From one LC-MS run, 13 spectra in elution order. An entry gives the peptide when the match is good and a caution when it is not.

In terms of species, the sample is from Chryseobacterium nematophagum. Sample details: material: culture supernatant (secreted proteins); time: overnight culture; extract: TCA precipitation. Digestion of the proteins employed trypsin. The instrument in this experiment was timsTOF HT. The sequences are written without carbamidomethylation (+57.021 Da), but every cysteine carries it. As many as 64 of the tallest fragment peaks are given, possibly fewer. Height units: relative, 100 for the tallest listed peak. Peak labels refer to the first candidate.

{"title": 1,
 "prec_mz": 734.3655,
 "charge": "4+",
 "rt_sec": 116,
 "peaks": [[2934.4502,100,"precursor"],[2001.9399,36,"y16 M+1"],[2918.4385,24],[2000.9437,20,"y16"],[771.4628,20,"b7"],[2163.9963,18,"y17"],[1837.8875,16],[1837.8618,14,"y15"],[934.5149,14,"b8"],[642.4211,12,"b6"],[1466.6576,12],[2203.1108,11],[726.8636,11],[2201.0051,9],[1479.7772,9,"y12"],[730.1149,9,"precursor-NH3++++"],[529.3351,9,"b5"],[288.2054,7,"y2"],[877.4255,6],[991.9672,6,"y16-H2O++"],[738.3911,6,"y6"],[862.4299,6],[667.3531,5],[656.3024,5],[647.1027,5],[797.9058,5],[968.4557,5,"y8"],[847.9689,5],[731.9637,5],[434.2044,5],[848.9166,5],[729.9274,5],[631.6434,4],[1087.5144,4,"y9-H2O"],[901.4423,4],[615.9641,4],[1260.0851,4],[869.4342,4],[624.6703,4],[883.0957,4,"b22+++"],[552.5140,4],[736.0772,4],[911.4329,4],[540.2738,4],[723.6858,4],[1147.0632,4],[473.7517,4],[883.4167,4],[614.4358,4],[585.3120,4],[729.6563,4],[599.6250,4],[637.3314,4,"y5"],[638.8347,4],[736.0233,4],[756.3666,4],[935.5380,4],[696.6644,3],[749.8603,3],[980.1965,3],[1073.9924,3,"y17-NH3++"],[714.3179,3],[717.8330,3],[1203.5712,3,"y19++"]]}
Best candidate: KSTIVIEYYDENFVKHTETFSDIR
Chance of being right: 90%
Mods: none | Monoisotopic mass: 2933.4447 Da

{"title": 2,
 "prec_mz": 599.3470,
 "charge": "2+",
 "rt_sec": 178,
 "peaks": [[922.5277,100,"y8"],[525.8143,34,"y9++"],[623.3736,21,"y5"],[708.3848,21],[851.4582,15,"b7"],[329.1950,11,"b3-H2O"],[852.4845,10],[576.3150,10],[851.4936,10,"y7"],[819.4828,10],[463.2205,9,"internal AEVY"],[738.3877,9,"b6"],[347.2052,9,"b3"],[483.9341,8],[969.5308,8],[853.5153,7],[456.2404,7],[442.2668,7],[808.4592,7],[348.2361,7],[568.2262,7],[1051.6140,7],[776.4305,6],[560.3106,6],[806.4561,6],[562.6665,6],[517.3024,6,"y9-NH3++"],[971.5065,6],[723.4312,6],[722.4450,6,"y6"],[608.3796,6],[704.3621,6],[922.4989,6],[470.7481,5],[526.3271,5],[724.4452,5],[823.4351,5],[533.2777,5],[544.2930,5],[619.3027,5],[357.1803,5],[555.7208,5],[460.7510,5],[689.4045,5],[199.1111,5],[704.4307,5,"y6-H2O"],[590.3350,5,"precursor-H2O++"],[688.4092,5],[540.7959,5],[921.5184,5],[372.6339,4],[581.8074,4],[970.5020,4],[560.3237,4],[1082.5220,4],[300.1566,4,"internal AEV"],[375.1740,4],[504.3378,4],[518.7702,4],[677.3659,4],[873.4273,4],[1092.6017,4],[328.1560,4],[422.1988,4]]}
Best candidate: FKAEVYILSK
Chance of being right: 99%
Mods: none | Monoisotopic mass: 1196.6805 Da

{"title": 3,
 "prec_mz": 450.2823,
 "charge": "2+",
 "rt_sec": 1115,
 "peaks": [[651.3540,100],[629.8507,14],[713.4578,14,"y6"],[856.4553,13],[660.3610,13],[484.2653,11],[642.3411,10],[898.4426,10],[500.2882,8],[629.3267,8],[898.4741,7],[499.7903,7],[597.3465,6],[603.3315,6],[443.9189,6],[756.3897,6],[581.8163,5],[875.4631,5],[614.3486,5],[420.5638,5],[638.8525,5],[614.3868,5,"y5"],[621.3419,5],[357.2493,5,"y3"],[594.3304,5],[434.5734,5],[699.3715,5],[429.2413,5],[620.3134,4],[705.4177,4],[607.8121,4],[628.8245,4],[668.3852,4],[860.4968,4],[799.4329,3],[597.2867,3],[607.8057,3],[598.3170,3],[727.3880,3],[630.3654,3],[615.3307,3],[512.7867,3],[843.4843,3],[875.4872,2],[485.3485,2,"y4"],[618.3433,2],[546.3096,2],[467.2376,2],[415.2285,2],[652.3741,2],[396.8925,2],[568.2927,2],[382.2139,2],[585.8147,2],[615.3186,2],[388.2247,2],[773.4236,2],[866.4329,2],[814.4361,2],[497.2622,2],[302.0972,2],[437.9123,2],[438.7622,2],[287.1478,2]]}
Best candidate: SVVEKPIK
Chance of being right: 90%
Mods: none | Monoisotopic mass: 898.5488 Da

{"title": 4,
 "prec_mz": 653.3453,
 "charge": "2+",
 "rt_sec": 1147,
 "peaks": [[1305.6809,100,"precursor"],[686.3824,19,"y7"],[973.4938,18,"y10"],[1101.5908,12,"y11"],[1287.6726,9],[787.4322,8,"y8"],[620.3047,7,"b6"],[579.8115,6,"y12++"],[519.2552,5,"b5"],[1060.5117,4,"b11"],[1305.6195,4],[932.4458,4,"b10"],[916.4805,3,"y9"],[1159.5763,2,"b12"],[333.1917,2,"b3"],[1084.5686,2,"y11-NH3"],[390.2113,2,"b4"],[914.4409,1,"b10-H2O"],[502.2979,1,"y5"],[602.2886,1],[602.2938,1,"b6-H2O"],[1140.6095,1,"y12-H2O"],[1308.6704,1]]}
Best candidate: FGKGETPSGAQVK
Chance of being right: 99%
Mods: none | Monoisotopic mass: 1304.6725 Da

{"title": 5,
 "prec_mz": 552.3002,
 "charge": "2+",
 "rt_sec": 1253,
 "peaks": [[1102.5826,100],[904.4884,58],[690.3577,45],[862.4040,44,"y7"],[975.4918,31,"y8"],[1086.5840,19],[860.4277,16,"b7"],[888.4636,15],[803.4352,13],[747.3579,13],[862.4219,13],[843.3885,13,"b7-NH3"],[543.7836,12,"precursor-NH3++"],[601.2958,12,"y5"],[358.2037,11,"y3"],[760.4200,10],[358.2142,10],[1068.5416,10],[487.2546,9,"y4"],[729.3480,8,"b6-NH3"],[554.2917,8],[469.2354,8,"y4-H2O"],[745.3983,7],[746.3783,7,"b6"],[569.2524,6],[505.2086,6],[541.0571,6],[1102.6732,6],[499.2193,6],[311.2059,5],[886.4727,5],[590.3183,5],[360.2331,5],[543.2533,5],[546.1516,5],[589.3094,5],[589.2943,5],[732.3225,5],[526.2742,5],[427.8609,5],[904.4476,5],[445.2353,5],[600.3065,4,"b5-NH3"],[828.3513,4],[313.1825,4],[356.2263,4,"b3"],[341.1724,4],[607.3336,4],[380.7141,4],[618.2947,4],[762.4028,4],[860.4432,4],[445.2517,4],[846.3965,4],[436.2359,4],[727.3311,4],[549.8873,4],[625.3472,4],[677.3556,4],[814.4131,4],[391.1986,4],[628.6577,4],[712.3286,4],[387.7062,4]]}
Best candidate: KLNFNENPK
Chance of being right: 99%
Mods: none | Monoisotopic mass: 1102.5771 Da

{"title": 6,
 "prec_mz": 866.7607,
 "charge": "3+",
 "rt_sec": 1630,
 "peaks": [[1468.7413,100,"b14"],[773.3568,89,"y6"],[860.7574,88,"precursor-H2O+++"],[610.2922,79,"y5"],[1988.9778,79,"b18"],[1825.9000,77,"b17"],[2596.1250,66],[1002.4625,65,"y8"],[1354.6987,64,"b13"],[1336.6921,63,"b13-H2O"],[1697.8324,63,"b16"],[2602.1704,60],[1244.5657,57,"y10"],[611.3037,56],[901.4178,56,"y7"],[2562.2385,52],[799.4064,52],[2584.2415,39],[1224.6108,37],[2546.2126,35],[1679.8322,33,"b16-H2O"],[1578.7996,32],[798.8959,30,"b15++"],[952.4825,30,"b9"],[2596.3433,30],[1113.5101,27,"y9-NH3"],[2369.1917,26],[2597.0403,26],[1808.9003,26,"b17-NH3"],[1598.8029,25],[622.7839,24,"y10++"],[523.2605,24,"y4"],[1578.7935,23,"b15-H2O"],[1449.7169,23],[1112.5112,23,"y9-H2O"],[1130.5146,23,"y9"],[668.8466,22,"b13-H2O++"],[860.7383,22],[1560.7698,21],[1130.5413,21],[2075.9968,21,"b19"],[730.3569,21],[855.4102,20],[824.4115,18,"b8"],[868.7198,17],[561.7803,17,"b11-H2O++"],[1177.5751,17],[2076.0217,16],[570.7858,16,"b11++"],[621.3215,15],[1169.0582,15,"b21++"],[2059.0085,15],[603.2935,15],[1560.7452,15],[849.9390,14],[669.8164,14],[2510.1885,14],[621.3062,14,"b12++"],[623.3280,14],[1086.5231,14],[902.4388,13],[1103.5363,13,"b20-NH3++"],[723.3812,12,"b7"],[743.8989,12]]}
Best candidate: EGKGHITTQSTTLNQTQYSFNSR
Chance of being right: 99%
Mods: none | Monoisotopic mass: 2597.2470 Da

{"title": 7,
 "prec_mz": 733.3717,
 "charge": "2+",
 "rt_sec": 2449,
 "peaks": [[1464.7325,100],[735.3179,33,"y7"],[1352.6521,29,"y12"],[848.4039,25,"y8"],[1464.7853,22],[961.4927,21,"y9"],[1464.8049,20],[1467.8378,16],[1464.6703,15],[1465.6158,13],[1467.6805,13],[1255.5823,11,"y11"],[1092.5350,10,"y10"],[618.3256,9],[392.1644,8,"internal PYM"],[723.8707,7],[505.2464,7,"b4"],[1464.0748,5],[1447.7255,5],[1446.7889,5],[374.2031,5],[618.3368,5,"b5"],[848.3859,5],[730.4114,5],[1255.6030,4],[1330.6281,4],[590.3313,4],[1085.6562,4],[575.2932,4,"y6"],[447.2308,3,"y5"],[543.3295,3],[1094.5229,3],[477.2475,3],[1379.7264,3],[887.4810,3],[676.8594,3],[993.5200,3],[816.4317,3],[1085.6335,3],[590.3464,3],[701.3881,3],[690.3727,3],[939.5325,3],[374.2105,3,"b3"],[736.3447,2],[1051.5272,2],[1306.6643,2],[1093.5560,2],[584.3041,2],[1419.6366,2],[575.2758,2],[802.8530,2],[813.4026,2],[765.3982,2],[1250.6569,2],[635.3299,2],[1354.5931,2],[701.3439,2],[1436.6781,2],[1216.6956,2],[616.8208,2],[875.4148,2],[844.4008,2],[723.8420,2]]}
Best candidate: LPYMIICQSGGAR
Chance of being right: 99%
Mods: only the fixed ones | Monoisotopic mass: 1464.7217 Da

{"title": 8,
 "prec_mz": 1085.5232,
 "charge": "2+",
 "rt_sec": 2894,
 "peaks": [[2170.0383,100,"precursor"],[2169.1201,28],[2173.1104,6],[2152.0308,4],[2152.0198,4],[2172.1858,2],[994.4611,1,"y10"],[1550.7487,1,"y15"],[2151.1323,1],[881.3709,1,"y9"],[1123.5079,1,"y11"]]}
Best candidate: YIDLDKDLAEIGDDAAYGGR
Chance of being right: 60%
Next best: something unlisted [40%]

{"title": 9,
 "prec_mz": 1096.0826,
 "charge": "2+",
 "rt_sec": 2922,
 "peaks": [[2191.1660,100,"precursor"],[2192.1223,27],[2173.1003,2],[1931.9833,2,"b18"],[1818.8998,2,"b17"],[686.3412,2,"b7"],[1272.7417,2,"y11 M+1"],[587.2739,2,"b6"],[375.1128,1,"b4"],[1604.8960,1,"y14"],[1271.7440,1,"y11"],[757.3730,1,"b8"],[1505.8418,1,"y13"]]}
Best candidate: SDDGVLVAYPNPAKDYLIIK
Chance of being right: 90%
Mods: none | Monoisotopic mass: 2190.1572 Da

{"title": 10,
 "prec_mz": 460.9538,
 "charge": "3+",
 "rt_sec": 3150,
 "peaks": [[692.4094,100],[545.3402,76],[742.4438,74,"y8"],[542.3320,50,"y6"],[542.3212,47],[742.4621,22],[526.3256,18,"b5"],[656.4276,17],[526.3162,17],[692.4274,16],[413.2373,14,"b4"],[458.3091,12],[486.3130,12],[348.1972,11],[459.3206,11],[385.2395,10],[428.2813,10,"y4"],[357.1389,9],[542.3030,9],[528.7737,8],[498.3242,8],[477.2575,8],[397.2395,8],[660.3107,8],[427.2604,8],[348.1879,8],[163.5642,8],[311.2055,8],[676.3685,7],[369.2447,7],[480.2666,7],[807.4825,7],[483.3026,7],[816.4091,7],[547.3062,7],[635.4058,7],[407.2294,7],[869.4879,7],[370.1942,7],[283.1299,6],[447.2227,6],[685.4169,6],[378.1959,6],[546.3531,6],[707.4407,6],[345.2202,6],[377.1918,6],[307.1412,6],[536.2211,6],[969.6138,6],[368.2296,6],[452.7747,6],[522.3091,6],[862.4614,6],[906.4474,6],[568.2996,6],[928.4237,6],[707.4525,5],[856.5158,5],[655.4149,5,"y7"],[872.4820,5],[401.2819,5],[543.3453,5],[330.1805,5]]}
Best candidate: LAVELISIGGPALK
Chance of being right: 90%
Mods: none | Monoisotopic mass: 1379.8388 Da

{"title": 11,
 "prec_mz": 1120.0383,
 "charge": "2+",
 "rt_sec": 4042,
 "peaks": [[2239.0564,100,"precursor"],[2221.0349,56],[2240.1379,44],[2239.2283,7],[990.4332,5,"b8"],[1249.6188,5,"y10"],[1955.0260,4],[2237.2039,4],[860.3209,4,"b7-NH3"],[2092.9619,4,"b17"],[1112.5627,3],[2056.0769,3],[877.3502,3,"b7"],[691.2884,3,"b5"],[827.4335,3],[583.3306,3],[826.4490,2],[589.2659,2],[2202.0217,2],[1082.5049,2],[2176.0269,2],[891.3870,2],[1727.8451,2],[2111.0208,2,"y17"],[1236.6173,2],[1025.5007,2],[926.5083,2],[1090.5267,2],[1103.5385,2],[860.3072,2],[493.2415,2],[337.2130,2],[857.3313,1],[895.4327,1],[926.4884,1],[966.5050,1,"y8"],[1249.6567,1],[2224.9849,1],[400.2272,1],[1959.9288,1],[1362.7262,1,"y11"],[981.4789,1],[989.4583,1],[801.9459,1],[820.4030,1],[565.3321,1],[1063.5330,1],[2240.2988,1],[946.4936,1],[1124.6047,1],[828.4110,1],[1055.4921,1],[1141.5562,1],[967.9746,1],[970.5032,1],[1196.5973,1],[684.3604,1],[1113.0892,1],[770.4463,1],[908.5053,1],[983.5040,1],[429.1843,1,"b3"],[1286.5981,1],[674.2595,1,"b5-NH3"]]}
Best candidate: QHYDFGELPWGEFMEILK
Chance of being right: 90%
Mods: none | Monoisotopic mass: 2238.0456 Da

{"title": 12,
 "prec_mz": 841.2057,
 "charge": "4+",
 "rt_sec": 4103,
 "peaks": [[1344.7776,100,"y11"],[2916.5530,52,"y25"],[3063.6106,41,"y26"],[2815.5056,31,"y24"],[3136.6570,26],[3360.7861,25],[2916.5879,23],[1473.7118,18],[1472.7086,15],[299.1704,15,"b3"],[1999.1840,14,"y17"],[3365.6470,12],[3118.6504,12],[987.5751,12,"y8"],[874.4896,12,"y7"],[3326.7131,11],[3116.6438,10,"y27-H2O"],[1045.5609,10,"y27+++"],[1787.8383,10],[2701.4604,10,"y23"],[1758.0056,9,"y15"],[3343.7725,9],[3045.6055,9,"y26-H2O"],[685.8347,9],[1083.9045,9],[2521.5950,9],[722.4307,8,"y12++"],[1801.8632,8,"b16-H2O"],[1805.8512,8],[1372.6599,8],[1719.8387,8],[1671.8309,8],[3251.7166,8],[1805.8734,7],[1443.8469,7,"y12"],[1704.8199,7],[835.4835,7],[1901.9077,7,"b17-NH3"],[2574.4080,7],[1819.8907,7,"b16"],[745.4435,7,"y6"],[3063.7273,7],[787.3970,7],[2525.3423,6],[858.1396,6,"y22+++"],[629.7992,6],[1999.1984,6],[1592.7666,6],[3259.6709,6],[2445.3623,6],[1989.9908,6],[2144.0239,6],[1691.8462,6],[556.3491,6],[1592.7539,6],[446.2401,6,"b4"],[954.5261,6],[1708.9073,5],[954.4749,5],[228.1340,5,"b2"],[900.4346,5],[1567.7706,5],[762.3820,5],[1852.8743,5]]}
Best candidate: INAFTNEEESEVKLTNVVPFLLEDKLIEK
Chance of being right: 99%
Mods: none | Monoisotopic mass: 3360.7705 Da

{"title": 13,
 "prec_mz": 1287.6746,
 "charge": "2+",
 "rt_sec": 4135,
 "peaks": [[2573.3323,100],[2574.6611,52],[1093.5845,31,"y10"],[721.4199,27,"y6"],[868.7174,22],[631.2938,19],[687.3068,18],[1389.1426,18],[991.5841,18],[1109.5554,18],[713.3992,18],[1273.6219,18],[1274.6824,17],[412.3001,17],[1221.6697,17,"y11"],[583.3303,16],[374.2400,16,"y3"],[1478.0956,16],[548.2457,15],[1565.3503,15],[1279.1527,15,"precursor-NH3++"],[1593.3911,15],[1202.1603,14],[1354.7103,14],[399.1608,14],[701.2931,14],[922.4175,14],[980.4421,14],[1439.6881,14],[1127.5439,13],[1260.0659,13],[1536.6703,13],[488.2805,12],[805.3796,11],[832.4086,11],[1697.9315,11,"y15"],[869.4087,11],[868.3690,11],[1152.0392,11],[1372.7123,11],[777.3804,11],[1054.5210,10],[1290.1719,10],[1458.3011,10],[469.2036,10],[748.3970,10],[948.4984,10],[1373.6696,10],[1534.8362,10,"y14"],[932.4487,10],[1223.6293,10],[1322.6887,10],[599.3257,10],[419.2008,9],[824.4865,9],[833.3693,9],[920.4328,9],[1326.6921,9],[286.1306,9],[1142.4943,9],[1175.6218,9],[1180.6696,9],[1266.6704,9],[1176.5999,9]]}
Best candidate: VLADDYVTYTVLQGDTVFSIINK
Chance of being right: 90%
Mods: none | Monoisotopic mass: 2573.3265 Da